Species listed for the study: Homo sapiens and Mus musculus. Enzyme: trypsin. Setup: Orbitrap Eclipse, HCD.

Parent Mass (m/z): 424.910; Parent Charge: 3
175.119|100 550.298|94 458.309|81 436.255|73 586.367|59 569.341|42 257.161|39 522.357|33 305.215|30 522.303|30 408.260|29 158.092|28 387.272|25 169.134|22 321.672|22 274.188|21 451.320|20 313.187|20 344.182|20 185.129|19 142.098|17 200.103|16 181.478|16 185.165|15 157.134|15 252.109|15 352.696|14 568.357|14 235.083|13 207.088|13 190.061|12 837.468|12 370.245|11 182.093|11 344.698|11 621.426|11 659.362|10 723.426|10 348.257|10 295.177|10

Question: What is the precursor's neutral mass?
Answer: In daltons, 1271.708, from (m/z − 1.00728) × 3.

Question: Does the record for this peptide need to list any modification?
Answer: Yes. To report: a TMTpro tag on the N-terminus.

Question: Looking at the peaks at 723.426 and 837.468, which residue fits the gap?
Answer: The gap comes to 114.042. The residue that fits is asparagine (N), residue mass 114.043.

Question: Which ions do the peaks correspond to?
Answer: 175.12: y1 +R | 274.19: y2 +V | 387.27: y3 +L | 458.31: y4 +A | 586.37: y5 +Q | 723.43: y6 +H | 837.47: y7 +N | 436.26: b1 +(tmtpro)-M | 550.30: b2 +N | 344.18: b3++ +H | 158.09: y1-NH3 | 257.16: y2-NH3 | 370.25: y3-NH3 | 569.34: y5-NH3 | 408.26: a1 | 522.30: a2 | 659.36: a3 | 157.13: internal AL-CO | 185.13: internal AL | 200.10: internal QA | 252.11: internal NH | 313.19: internal QAL | 305.22: intact tag

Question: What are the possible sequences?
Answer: (tmtpro)-MNHQALVR
Confidence: confident, 99%
Competing matches: -